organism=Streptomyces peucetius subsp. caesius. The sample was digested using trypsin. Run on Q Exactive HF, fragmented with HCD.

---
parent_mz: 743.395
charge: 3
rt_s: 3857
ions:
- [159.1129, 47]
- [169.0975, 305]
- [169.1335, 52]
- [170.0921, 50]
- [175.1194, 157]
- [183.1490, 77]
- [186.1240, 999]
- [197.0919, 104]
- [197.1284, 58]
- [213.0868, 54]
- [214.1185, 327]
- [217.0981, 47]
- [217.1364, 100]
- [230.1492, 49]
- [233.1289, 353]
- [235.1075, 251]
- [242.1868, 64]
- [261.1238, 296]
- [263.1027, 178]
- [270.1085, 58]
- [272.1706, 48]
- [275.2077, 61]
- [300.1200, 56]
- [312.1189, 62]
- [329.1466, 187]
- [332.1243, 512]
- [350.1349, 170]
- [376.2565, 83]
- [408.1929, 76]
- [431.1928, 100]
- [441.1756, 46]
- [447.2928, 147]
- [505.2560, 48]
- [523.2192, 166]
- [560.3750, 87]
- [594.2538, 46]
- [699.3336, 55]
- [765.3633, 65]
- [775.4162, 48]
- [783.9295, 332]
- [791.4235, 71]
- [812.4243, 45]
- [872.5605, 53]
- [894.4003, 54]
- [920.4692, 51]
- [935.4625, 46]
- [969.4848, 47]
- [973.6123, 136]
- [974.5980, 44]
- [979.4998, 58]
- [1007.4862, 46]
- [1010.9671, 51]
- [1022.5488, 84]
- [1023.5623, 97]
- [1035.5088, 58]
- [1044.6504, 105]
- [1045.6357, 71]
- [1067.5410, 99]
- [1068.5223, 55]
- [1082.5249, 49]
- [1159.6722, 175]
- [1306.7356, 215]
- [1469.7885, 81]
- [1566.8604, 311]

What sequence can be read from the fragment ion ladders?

The 3+ precursor ion, m/z 743.395, has neutral mass 2227.163 Da.

From a start of water plus a proton (19.018), the y ions read from the C-terminal end:
y2 275.2077: +256.1899 = possibly K + K
y3 376.2565: +101.0488 = T
y4 447.2928: +71.0363 = A
y5 560.3750: +113.0822 = L/I
y? 872.5605: +312.1855 = possibly R + R
y? 973.6123: +101.0518 = T
y? 1044.6504: +71.0381 = A
y? 1159.6722: +115.0218 = D
y? 1306.7356: +147.0634 = F
y? 1469.7885: +163.0529 = Y
y? 1566.8604: +97.0719 = P
How far from the last y ion to MH+? 661.31 = a gap, left open

b series, N-terminal end first, starting from the mass of a proton (1.007):
b2 214.1185: +213.1112 = a gap that could be G + R, or N + V
b3 329.1466: +115.0281 = D

Given the precursor mass, the b ion at 329.1466 and the y ion at 1566.8604 break bonds that are 333.17 apart: a gap, left open

Together the steps give <gap 213.1112>D<gap 333.17>PYFDAT<gap 312.1855>LAT<gap 256.1899>, with each open stretch written as its mass. Any L could be I.

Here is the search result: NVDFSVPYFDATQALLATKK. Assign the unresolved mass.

213.1112 = NV (calculated 213.111)
333.17 = FSV (calculated 333.169)
312.1855 = QAL (calculated 312.180)
256.1899 = KK (calculated 256.190)
Total: 2227.152 Da calculated, 2227.163 Da from the precursor.

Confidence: 99%
Annotation:
| m/z | ion |
|---|---|
| 169.1335 | int. VP-CO |
| 186.1240 | a2 |
| 197.0919 | b2-NH3 |
| 197.1284 | int. VP |
| 214.1185 | b2 |
| 217.0981 | int. FS-H2O |
| 230.1492 | int. TK |
| 233.1289 | int. PY-CO |
| 235.1075 | int. FS |
| 261.1238 | int. PY |
| 263.1027 | int. DF |
| 275.2077 | y2 |
| 312.1189 | b3-NH3 |
| 329.1466 | b3 |
| 332.1243 | int. DFS-H2O |
| 350.1349 | int. DFS |
| 376.2565 | y3 |
| 408.1929 | int. PYF |
| 447.2928 | y4 |
| 523.2192 | int. PYFD |
| 560.3750 | y5 |
| 594.2538 | int. PYFDA |
| 775.4162 | y14-NH3^2+ |
| 783.9295 | y14^2+ |
| 872.5605 | y8 |
| 973.6123 | y9 |
| 1044.6504 | y10 |
| 1159.6722 | y11 |
| 1306.7356 | y12 |
| 1469.7885 | y13 |
| 1566.8604 | y14 |